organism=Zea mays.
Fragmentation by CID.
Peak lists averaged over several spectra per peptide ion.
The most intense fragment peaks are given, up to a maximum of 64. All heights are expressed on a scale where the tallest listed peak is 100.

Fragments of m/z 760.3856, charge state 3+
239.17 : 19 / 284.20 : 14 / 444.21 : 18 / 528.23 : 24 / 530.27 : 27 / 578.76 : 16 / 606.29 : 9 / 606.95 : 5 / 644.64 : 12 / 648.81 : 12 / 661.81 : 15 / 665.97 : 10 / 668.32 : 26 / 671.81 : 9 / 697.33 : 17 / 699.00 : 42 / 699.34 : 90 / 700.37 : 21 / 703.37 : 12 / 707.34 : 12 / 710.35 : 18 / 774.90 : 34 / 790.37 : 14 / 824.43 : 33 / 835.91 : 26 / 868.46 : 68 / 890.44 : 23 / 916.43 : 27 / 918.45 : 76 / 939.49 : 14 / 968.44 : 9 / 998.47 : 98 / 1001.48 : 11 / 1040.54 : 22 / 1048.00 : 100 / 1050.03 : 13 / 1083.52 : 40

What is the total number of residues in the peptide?
22 amino acid residues.

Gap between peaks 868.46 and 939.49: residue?
The gap amounts to 71.03; the matching residue is alanine (A) at residue mass 71.04.

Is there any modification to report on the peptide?
Yes, it carries carbamidomethylation on C4.

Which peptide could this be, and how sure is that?
IAVC[+57.0215]GMVSQHGVTAPAGIHNLF
Reliability: 99%
Not ruled out: none in contention

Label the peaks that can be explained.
[(284.20, "b3"), (444.21, "b4"), (530.27, "y4"), (661.81, "b13-H2O++"), (665.97, "y19+++"), (697.33, "b14-H2O++"), (699.00, "y20+++"), (699.34, "y20+++ isotope"), (700.37, "y6"), (774.90, "y15++"), (790.37, "b16++"), (824.43, "y16++"), (868.46, "y8"), (918.45, "y18++"), (939.49, "y9"), (998.47, "y19++"), (1040.54, "y10"), (1048.00, "y20++")]